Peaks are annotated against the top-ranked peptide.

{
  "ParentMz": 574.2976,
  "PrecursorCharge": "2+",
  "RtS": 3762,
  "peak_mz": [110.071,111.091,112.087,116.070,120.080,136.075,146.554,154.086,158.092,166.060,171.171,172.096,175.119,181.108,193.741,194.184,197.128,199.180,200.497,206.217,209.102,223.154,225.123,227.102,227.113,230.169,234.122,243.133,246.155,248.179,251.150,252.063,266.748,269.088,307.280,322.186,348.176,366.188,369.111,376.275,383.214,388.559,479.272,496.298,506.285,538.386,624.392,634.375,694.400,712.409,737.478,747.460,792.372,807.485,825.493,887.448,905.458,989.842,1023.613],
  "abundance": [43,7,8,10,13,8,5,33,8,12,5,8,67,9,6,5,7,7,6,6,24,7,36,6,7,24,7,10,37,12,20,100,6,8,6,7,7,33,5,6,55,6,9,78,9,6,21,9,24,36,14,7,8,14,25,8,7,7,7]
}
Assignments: y(1)+ 175.119 | y(2)+ 246.155 | y(3)+ 383.214 | b(2)+ 506.285 | y(1)-NH3+ 158.092 | y(3)-NH3+ 366.188 | imm(H) 110.071 | imm(R-NH3) 112.087 | imm(F) 120.080 | intact tag 230.169
Peptide call: [+229.1629]-EFMQHAR
Assignment confidence: strong
Theoretical neutral mass: 1146.5807 Da; Cleavages seen: 4 of 6; Source protein: Large ribosomal subunit protein mL45 (MRPL45, Q9BRJ2); Protein positions: 55-61; Taxon: Homo sapiens; Precursor neutral mass: 1146.581 Da; Stretches of unproven order: E1-F2, M3-Q4

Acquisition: Origin (species): Homo sapiens. The sample: strain: KKU-100; material: biliary tract cancer cells; extract: IMAC phosphopeptide enrichment. The digesting enzyme was trypsin. Instrument of acquisition: Q Exactive.